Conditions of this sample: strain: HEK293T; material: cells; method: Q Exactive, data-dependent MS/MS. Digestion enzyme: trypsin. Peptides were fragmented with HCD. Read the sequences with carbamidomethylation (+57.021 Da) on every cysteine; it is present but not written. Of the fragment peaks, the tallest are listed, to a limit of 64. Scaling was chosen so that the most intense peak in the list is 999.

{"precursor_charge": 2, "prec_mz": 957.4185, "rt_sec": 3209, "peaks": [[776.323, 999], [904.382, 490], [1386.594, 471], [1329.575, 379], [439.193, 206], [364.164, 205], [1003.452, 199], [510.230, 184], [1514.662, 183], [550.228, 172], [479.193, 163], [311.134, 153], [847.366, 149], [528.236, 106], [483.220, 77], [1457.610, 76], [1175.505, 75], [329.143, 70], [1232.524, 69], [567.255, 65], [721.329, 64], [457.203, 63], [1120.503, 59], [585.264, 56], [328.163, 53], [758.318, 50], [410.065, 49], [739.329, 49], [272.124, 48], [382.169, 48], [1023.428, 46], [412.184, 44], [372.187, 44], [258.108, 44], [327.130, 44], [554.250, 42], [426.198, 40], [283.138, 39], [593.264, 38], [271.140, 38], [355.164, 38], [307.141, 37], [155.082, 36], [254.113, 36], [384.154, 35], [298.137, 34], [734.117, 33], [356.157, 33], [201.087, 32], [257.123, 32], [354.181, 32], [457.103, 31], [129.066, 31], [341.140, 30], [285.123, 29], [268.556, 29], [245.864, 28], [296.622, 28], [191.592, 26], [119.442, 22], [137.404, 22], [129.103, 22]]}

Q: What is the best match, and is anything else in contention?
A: EAAGAGAGPGGDVGAPEADGCK, probability 0.99

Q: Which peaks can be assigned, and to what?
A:
129.07  int. AG
129.10  y1-H2O
155.08  int. GP
201.09  b2
254.11  b3-H2O
257.12  int. AGAG
271.14  int. AAGA
272.12  b3
283.14  int. GAGP
298.14  int. APE
307.14  y2
311.13  b4-H2O
327.13  int. PGGD
329.14  b4
355.16  int. GAPE
364.16  y3
382.17  b5-H2O
426.20  int. PGGDV
439.19  b6-H2O
457.20  b6
479.19  y4
483.22  int. PGGDVG
510.23  b7-H2O
528.24  b7
550.23  y5
567.26  b8-H2O
585.26  b8
721.33  b10-H2O
739.33  b10
758.32  y7-H2O
776.32  y7
847.37  y8
904.38  y9
1003.45  y10
1120.50  b15-H2O
1175.51  y12
1232.52  y13
1329.58  y14
1386.59  y15
1457.61  y16
1514.66  y17